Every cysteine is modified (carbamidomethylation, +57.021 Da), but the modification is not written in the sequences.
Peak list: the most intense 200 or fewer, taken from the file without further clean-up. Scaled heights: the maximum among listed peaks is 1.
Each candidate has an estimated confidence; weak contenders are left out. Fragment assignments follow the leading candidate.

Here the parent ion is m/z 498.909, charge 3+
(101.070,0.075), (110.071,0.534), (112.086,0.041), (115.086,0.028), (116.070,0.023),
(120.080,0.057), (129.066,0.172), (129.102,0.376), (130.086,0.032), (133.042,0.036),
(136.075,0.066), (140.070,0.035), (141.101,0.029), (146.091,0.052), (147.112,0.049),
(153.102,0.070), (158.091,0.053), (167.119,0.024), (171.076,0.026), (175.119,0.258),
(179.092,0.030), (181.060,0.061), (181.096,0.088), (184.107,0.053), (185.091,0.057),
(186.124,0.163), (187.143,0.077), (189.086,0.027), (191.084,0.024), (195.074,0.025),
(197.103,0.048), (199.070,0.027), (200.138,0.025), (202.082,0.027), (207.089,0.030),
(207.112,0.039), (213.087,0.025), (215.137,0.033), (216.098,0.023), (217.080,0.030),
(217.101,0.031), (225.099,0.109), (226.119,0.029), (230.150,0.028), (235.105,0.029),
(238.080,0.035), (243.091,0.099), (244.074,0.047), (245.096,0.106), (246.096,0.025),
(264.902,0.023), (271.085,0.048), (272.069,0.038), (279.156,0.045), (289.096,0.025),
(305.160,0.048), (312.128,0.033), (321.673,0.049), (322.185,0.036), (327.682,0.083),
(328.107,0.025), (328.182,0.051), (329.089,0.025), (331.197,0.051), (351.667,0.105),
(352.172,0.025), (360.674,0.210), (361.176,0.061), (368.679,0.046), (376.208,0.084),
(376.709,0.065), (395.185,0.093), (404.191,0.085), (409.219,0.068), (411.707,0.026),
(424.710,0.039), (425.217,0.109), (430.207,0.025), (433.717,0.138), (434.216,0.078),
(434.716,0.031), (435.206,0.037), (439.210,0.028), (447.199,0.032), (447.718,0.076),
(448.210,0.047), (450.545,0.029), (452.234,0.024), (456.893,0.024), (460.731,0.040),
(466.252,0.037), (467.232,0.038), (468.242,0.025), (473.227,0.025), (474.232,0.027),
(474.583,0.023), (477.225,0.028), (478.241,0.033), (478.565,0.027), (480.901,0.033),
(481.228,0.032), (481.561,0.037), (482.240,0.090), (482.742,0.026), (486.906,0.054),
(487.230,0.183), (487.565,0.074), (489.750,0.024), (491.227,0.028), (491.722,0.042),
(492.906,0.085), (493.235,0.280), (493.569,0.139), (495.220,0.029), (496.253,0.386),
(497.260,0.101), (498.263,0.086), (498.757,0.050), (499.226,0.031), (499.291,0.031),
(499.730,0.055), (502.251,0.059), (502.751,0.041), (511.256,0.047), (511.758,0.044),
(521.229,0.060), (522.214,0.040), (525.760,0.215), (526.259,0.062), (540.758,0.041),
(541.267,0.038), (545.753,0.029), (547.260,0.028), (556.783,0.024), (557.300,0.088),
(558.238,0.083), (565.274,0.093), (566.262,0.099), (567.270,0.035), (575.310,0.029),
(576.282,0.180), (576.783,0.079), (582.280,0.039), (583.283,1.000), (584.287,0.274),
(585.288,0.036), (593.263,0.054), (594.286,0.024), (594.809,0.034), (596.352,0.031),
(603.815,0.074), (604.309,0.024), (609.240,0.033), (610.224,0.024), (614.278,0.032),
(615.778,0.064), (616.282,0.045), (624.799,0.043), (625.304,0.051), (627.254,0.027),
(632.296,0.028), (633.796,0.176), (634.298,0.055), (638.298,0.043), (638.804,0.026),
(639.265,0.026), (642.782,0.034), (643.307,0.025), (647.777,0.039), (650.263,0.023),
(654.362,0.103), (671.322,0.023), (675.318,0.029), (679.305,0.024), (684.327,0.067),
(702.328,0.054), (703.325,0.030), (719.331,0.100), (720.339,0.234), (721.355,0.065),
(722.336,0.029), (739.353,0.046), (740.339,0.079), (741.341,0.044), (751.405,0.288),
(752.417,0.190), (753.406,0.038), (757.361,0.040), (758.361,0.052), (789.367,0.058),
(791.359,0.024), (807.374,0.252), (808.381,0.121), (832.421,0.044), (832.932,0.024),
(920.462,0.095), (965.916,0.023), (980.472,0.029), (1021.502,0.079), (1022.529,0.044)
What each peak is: 101.07 = a1, 110.07 = imm. H, 112.09 = imm. R-NH3, 120.08 = imm. F, 133.04 = imm. C(cam), 158.09 = y1-NH3, 175.12 = y1, 186.12 = int(GK), 187.14 = int(TL-CO), 197.10 = int(SH-CO), 207.09 = int(SH-H2O), 207.11 = int(SF-CO), 215.14 = int(TL), 225.10 = int(SH), 230.15 = int(KT), 235.11 = int(SF), 271.09 = b2-H2O, 272.07 = b2-NH3, 289.10 = b2, 305.16 = y2-NH3, 312.13 = int(SHS), 322.19 = y2, 328.11 = b3-H2O, 329.09 = b3-NH3, 351.67 = y6-H2O^2, 352.17 = y6-H2O^2 M+1, 360.67 = y6^2, 361.18 = y6^2 M+1, 395.19 = y7-H2O^2, 404.19 = y7^2, 409.22 = y3, 425.22 = int(LSHS), 447.20 = int(CGKT), 447.72 = b8-H2O^2, 448.21 = b8-NH3^2, 460.73 = y8^2, 478.24 = y4-H2O, 491.23 = b9-H2O^2, 491.72 = b9-NH3^2, 492.91 = precursor-H2O^3, 493.24 = precursor-NH3^3, 493.57 = precursor-NH3^3 M+1, 496.25 = y4, 497.26 = y4 M+1, 502.25 = y9-H2O^2, 502.75 = y9-H2O^2 M+1, 511.26 = y9^2, 511.76 = y9^2 M+1, 558.24 = b5-NH3, 565.27 = y5-H2O, 566.26 = y5-NH3, 567.27 = y5-NH3 M+1, 575.31 = y10^2, 583.28 = y5, 584.29 = y5 M+1, 585.29 = y5 M+2, 594.81 = y11-H2O^2, 603.82 = y11^2, 671.32 = b6-NH3, 675.32 = y12-NH3^2, 702.33 = y6-H2O, 703.33 = y6-H2O M+1, 720.34 = y6, 757.36 = b7-H2O, 789.37 = y7-H2O, 807.37 = y7, 808.38 = y7 M+1, 920.46 = y8, 1021.50 = y9
Top candidate: QCGKTLSHSSSFR, 0.99
Elemental formula: C61H99N21O21S | Cleavages seen: 11 of 12 | Neutral mass: 1493.705 Da | Order taken from the database: Q1-C2

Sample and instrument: Conditions of this sample: run type: standard. Fragmentation was carried out by HCD. No biological sample was used; the peptides were synthesised.